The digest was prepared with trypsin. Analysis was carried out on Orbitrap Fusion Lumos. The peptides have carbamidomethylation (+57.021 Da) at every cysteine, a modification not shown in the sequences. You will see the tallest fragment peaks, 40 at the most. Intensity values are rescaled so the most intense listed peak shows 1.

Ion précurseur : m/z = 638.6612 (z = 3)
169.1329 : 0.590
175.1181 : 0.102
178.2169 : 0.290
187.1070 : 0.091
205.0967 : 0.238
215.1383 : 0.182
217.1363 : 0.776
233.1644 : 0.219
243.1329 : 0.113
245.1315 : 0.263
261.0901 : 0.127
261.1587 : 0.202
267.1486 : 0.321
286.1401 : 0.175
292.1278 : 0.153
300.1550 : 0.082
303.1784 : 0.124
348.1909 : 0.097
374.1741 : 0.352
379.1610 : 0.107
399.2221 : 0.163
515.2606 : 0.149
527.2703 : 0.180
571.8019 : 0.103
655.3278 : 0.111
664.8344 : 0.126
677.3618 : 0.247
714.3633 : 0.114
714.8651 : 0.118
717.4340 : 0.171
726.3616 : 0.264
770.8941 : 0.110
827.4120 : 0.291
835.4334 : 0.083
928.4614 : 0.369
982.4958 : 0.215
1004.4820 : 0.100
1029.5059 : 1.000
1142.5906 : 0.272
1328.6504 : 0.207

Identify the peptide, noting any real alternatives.
IMEIVDAITTTAQSHQR [highly likely]

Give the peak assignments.
175.1181 y1, 215.1383 IT internal, 217.1363 a2, 243.1329 EI internal, 245.1315 b2, 261.0901 ME internal, 286.1401 VDA internal, 300.1550 DAI internal, 303.1784 y2, 374.1741 b3, 399.2221 IVDA internal, 515.2606 y9^2+, 527.2703 y4, 571.8019 y10^2+, 655.3278 y5, 664.8344 y12^2+, 714.3633 y13^2+, 714.8651 y13^2+ M+1, 726.3616 y6, 770.8941 y14^2+, 827.4120 y7, 835.4334 y15^2+, 928.4614 y8, 1029.5059 y9, 1142.5906 y10, 1328.6504 y12

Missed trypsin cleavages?
No.

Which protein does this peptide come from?
ATP-dependent 6-phosphofructokinase, muscle type (PFKM, P08237), residues 185 to 201.